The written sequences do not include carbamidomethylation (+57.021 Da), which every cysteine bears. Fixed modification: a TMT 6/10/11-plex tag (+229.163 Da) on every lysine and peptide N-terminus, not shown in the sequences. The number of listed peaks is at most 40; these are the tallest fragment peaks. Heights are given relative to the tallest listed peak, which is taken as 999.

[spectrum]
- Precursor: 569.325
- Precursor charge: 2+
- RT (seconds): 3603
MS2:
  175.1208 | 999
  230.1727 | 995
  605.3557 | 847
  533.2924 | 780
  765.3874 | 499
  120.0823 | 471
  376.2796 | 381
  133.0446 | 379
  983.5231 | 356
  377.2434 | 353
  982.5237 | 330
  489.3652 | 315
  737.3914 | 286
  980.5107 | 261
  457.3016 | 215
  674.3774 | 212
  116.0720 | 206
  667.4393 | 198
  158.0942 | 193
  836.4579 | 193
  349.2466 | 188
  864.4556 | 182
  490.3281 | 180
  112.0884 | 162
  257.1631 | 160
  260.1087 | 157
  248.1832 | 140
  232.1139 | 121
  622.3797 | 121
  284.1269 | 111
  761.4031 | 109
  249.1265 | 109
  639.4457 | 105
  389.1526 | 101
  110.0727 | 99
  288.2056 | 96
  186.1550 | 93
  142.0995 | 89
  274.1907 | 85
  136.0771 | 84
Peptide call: FLDCVVR
ID confidence: very strong
Mods: only the fixed ones; Molecular formula: C48[13C]4H85N12[15N]O13S; Matched intensity: 68%; Bond coverage: 6 of 6; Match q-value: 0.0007; Protein match: Kelch-like protein 40 (Klhl40, Q9D783); Location: 32-38; Precursor neutral mass: 1136.635 Da; Order not shown by the fragments: none
Peak assignments: y1 = 175.1208, y2 = 274.1907, y4 = 533.2924, y6 = 761.4031, b1 = 377.2434, b2 = 490.3281, b3 = 605.3557, b4 = 765.3874, b5 = 864.4556, y1-NH3 = 158.0942, y2-NH3 = 257.1631, a1 = 349.2466, a4 = 737.3914, a5 = 836.4579, int. CV-CO = 232.1139, int. CV = 260.1087, int. LDC = 389.1526, immonium R-NH3 = 112.0884, immonium F = 120.0823, immonium C(cam) = 133.0446, cleaved tag = 230.1727

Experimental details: Conditions of this sample: organism: Mus musculus; material: skin; treatment: vehicle (propylene glycol, ethanol, water); time: 1 week; fraction: 4. Enzyme: trypsin. Acquisition details: instrument Q Exactive, fragmentation HCD.